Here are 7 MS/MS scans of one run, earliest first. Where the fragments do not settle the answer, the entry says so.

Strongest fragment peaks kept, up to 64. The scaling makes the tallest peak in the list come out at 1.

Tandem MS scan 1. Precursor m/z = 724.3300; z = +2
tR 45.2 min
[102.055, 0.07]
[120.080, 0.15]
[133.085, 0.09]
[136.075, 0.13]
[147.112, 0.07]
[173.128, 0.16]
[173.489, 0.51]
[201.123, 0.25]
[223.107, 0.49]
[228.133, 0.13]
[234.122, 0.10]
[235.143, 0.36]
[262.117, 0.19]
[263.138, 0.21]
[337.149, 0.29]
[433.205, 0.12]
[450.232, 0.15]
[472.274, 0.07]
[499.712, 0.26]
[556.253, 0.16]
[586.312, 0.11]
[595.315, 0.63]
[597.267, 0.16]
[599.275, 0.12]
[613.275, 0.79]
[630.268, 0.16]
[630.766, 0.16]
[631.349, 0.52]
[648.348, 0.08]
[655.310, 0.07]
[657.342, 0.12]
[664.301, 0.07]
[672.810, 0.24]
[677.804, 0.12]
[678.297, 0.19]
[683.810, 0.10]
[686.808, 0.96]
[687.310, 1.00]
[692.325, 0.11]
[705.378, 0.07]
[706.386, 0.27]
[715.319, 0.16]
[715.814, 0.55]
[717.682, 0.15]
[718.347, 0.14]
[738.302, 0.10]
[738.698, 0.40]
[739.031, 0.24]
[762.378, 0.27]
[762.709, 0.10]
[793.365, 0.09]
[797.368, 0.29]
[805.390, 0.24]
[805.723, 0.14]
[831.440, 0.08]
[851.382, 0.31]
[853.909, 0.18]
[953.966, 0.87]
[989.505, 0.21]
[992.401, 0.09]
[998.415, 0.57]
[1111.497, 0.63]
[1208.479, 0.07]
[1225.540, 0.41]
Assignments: imm E (102.055), imm F (120.080), y2 (223.107), IN internal (228.133), NF-CO internal (234.122), NF internal (262.117), y3 (337.149), y4-NH3 (433.205), y4 (450.232), b9^2 (499.712), b10^2 (556.253), y5 (597.267), b11^2 (613.275), b12-H2O^2 (677.804), b12-NH3^2 (678.297), b12^2 (686.808), b12^2 13C (687.310), p-CH4SO^2 (692.325), p-H2O^2 (715.319), p-NH3^2 (715.814), b7 (738.302), b8 (851.382), b9 (998.415), b10 (1111.497), b11 (1225.540)
Proposed peptide: IHDGEADIM(ox)INFG (prob. 99%)
Error: +0.4 ppm; Backbone bonds with an ion: 6 of 12

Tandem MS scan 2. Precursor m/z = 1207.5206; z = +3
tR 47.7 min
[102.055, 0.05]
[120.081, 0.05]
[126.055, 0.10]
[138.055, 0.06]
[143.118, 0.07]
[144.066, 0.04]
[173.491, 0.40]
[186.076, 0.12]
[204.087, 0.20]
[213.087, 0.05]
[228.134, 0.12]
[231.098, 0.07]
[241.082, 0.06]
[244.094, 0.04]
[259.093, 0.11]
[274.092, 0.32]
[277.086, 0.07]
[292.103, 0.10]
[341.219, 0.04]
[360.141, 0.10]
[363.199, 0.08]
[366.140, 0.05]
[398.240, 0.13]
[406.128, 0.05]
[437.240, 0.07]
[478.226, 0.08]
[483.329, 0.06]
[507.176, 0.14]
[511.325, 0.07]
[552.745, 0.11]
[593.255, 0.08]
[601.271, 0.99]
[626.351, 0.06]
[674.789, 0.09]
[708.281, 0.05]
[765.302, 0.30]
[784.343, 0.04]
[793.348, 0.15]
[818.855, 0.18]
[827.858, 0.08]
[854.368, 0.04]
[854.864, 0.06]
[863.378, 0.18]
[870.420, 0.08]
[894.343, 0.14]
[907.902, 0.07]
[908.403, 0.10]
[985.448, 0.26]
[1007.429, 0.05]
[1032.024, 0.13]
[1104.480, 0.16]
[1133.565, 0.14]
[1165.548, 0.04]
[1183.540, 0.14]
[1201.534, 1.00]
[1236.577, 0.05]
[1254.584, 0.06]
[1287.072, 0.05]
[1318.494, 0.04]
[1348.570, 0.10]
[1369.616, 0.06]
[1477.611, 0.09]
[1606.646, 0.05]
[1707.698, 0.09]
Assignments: imm E (102.055), a1 (143.118), DP internal (213.087), b2 (228.134), TE internal (231.098), EE-H2O internal (241.082), EE internal (259.093), EM(ox) internal (277.086), b3 (341.219), TEE internal (360.141), y3 (363.199), b4 (398.240), EEM(ox) internal (406.128), PPLE internal (437.240), y4 (478.226), a5 (483.329), TEEM(ox) internal (507.176), b5 (511.325), y10^2 (552.745), y5 (593.255), y11^2 (601.271), b6 (626.351), y12^2 (674.789), y6 (708.281), y7 (765.302), b8 (870.420), y8 (894.343), b9 (985.448), y9 (1007.429), y10 (1104.480), b11-H2O (1165.548), b11 (1183.540), y11 (1201.534), b12-H2O (1236.577), b12 (1254.584), y12 (1348.570), b13 (1369.616), y13 (1477.611), y14 (1606.646), y15 (1707.698)
Proposed peptide: (cam)-LGLGIDEDDPTADDTSAAVTEEM(ox)PPLEGDDDTSR (prob. 70%); alternatively another sequence or form (prob. 30%)

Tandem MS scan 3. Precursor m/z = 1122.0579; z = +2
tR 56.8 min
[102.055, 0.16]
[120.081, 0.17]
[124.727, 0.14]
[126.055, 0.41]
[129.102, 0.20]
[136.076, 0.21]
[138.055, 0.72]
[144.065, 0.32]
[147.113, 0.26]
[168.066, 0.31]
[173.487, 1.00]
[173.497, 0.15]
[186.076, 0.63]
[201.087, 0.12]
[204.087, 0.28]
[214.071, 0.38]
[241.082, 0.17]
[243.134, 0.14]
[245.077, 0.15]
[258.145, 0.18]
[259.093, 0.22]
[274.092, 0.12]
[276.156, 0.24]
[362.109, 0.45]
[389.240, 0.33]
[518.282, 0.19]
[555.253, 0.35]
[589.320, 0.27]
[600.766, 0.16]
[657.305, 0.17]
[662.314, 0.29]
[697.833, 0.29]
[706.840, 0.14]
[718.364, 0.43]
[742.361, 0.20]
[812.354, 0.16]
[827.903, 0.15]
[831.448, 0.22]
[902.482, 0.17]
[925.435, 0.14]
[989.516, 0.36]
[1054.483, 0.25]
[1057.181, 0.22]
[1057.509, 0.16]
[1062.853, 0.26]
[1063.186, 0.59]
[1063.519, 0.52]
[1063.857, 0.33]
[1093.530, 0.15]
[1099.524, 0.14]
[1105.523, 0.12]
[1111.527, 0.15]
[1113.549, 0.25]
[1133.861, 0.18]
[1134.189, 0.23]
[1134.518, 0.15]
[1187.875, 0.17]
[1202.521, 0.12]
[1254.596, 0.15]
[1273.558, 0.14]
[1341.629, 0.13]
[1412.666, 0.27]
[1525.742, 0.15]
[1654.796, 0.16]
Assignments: imm E (102.055), y1-H2O (129.102), y1 (147.113), y2-H2O (258.145), y2 (276.156), y3 (389.240), y4 (518.282), b4 (555.253), y5 (589.320), b11-H2O^2 (662.314), b12-H2O^2 (697.833), b12^2 (706.840), y6 (718.364), b6 (812.354), b14^2 (827.903), y7 (831.448), y8 (902.482), b7 (925.435), y9 (989.516), b8 (1054.483), p-NH3^2 (1113.549), b10 (1254.596), b11 (1341.629), b12 (1412.666), b13 (1525.742), b14 (1654.796)
Proposed peptide: RPED(cam)QELESLSAIEAELEK (prob. 20%); alternatively (cam)-RPEDQELESLSAIEAELEK (prob. 15%); alternatively RPE(cam)DQELESLSAIEAELEK (prob. 15%); alternatively another sequence or form (prob. 50%)
Localization is not certain.

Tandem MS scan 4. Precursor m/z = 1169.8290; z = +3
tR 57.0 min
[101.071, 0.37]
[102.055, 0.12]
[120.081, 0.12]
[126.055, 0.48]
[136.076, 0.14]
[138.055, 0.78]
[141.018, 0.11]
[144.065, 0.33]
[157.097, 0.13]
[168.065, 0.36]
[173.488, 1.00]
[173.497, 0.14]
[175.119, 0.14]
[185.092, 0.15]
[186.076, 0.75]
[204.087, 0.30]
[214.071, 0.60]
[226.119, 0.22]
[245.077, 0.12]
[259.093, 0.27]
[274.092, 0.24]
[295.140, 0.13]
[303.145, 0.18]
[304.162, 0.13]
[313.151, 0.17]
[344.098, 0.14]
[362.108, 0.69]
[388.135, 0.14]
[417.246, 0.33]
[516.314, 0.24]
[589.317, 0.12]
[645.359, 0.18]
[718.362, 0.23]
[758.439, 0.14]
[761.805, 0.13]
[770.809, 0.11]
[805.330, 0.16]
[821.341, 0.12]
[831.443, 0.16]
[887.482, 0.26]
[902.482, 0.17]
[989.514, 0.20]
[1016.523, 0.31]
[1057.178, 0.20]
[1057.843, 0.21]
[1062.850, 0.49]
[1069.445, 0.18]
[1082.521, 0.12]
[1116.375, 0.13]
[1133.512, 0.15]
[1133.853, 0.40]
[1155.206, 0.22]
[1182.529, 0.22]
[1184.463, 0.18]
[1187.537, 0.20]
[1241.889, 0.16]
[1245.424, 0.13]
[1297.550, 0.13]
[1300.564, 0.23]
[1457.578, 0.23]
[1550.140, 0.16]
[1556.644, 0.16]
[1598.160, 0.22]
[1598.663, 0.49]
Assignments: imm Q (101.071), imm E (102.055), imm F (120.081), imm Y (136.076), a2 (157.097), b2 (185.092), b3-H2O (295.140), y2 (303.145), b3 (313.151), y6 (805.330), y8 (1069.445), y9 (1184.463), y10 (1297.550), y11 (1457.578), y12 (1556.644), y26^2 (1598.160), y26^2 13C (1598.663)
Proposed peptide: SPQPPVEEEDEHFDDTVVC(cam)LDTYNC(cam)DLHF (prob. 90%)
Error: +2.8 ppm; Backbone bonds with an ion: 9 of 28

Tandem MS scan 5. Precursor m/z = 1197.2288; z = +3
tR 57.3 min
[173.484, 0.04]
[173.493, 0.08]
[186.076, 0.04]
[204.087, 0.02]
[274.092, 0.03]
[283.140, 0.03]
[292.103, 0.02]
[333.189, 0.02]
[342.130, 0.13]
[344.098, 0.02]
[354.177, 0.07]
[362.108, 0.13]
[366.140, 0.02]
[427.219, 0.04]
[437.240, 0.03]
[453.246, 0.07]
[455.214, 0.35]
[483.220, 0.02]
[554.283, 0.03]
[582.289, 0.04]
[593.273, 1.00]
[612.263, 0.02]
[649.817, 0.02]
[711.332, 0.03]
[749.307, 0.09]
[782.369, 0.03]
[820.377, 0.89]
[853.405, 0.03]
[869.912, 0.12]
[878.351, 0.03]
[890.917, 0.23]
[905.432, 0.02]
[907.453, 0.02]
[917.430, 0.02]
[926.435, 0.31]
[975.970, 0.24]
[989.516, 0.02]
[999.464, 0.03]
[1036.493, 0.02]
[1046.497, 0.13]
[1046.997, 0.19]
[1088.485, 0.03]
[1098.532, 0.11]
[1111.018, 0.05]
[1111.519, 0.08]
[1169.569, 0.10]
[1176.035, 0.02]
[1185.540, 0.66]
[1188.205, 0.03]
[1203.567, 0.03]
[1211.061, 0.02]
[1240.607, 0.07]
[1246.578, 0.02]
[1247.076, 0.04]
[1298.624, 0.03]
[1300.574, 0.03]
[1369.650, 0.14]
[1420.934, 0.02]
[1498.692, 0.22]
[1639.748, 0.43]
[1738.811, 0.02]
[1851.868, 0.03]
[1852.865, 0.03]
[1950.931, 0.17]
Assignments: PNA internal (283.140), y3 (333.189), PDE internal (342.130), PNAA internal (354.177), EIPP internal (437.240), PNAAV internal (453.246), PDEI internal (455.214), y11^2 (593.273), y12^2 (649.817), y7 (749.307), y15^2 (820.377), y16^2 (869.912), y8 (878.351), y17^2 (905.432), b9 (999.464), y20^2 (1046.497), y20^2 13C (1046.997), y10 (1088.485), b10 (1098.532), y21^2 (1111.018), y21^2 13C (1111.519), b11 (1169.569), y11 (1185.540), y23^2 (1211.061), b12 (1240.607), y24^2 (1246.578), y24^2 13C (1247.076), y12 (1298.624), b13 (1369.650), b14 (1498.692), y15 (1639.748), y16 (1738.811), b18 (1851.868), b18 13C (1852.865), b19 (1950.931)
Proposed peptide: LGLGIDE(cam)DEVAAEEPNAAVPDEIPPLEGDEDASR (prob. 10%); alternatively LGLGID(cam)EDEVAAEEPNAAVPDEIPPLEGDEDASR (prob. 10%); alternatively LGLGIDED(cam)EVAAEEPNAAVPDEIPPLEGDEDASR (prob. 10%); alternatively (cam)-LGLGIDEDEVAAEEPNAAVPDEIPPLEGDEDASR (prob. 5%); alternatively another sequence or form (prob. 65%)
Localization is not certain.

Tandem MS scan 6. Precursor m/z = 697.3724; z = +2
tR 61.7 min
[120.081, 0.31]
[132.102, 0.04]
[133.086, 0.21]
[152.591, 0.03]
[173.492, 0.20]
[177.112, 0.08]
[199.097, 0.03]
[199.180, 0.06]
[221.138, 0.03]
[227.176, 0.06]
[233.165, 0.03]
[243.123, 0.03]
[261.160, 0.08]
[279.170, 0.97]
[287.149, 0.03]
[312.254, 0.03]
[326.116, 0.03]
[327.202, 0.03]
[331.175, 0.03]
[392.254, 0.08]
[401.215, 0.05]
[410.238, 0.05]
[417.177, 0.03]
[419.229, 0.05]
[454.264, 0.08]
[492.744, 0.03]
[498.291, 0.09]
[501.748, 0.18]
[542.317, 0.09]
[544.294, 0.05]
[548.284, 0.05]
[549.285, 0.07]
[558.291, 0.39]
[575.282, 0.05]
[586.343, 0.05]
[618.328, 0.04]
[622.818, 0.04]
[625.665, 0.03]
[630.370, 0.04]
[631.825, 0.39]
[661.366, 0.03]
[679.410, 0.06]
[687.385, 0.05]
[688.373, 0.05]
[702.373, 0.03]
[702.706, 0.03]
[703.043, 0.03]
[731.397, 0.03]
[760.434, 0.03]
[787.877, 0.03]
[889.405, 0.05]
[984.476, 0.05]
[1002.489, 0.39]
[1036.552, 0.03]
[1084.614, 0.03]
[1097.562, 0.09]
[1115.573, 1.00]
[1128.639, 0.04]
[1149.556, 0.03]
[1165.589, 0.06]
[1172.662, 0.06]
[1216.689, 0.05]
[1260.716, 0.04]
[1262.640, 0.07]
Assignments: imm F (120.081), y1 (132.102), II-CO internal (199.180), II internal (227.176), y2-H2O (261.160), y2 (279.170), y3 (392.254), b8-H2O^2 (492.744), b8^2 (501.748), b9-H2O^2 (549.285), b9^2 (558.291), b10-H2O^2 (622.818), b10^2 (631.825), p-H2O^2 (688.373), b7 (889.405), b8-H2O (984.476), b8 (1002.489), b9-H2O (1097.562), b9 (1115.573), b10 (1262.640)
Proposed peptide: EFTRPEEIIFL (prob. 70%); alternatively another sequence or form (prob. 30%)

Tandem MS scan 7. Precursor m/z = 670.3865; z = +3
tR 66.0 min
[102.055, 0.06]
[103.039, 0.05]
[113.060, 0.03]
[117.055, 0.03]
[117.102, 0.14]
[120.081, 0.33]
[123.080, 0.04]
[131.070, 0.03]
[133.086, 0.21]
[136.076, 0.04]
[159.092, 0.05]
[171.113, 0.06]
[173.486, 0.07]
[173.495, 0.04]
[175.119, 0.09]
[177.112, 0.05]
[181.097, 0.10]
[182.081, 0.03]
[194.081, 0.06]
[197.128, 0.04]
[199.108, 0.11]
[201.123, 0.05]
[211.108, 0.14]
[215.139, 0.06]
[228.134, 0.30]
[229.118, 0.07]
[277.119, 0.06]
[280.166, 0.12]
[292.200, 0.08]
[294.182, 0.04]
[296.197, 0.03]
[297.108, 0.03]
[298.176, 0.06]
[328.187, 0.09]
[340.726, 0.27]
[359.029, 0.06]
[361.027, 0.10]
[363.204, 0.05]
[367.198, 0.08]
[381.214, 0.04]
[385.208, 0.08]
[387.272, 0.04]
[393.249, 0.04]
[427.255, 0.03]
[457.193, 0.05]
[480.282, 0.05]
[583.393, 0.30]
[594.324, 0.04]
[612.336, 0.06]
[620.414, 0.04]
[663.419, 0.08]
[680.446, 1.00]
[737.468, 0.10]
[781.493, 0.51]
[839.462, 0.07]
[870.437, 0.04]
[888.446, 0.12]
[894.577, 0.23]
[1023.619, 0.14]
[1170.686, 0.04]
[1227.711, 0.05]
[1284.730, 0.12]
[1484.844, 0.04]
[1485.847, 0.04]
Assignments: imm E (102.055), imm F (120.081), LG internal (171.113), y1 (175.119), PT-H2O internal (181.097), PV internal (197.128), PT internal (199.108), TV internal (201.123), b2-NH3 (211.108), IT internal (215.139), b2 (228.134), FE internal (277.119), PTV-H2O internal (280.166), y5^2 (292.200), PPV internal (294.182), PVV internal (296.197), PTV internal (298.176), y6^2 (340.726), PTVS internal (385.208), y3 (387.272), PPVV internal (393.249), y5 (583.393), b6-H2O (594.324), b6 (612.336), y6-NH3 (663.419), y6 (680.446), y7 (781.493), b9 (839.462), y8 (894.577), y9 (1023.619), y10 (1170.686), y11 (1227.711), y12 (1284.730), y14 (1484.844), y14 13C (1485.847)
Proposed peptide: VQPTVSLGGFEITPPVVLR (prob. 99%)
Error: +1.0 ppm; Backbone bonds with an ion: 13 of 18

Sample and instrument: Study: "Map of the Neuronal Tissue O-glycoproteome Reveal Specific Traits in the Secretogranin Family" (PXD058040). The material is from Homo sapiens. Serum-free conditioned medium was reduced, alkylated and trypsin-digested. GAG-glycopeptides were enriched by SAX, desalted, and depolymerised with chondroitinase ABC and/or heparinase II/III. Samples were run by nanoLC C18 on an Orbitrap Fusion in positive mode with stepped-energy HCD (20–40%). Experimental condition: strain: SH-SY5Y; material: conditioned culture medium (secretome); genotype: wild type; medium: serum-free RPMI. The proteins had been digested by trypsin. Mass spectrometer Orbitrap Fusion, fragmentation HCD.